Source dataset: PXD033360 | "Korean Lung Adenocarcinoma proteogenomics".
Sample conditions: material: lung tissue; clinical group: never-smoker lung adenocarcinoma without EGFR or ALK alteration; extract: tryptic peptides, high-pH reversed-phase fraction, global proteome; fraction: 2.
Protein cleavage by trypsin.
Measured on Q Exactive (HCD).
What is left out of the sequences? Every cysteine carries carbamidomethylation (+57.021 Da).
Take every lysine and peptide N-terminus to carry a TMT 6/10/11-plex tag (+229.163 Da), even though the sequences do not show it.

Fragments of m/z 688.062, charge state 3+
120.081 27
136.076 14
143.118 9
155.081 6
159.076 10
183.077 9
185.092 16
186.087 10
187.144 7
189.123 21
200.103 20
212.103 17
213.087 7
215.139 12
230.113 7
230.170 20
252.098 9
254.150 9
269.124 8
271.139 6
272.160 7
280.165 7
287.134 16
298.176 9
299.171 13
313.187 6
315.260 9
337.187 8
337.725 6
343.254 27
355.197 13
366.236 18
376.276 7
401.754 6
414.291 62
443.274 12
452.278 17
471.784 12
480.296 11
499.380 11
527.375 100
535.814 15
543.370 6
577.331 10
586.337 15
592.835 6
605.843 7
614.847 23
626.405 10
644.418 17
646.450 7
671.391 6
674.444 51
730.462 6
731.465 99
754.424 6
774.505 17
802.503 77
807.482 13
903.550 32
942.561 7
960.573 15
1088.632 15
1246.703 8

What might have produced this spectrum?
IAIFGATGQTGLTTLAQAV (confident, 99%)

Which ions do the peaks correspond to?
{"y2": 189.123, "b1": 343.254, "b2": 414.291, "b3": 527.375, "b4": 674.444, "b5": 731.465, "b6": 802.503, "b7": 903.550, "b8": 960.573, "b9": 1088.632, "b11": 1246.703, "y3-H2O": 299.171, "b8-H2O": 942.561, "a1": 315.260, "a3": 499.380, "a4": 646.450, "a6": 774.505, "TG internal": 159.076, "GQ internal": 186.087, "LT-CO internal": 187.144, "AQ internal": 200.103, "QT-H2O internal": 212.103, "LT internal": 215.139, "QT internal": 230.113, "TGL-H2O internal": 254.150, "TGQ-H2O internal": 269.124, "AQA internal": 271.139, "TGL internal": 272.160, "TGQ internal": 287.134, "LAQ internal": 313.187, "F immonium": 120.081, "whole tag": 230.170}

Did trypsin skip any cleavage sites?
Count: 0.

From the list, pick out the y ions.
y2.

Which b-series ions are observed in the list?
b1, b2, b3, b4, b5, b6, b7, b8, b9 and b11.

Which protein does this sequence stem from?
Flavin reductase (NADPH) (BLVRB, P30043), residues 6 to 24.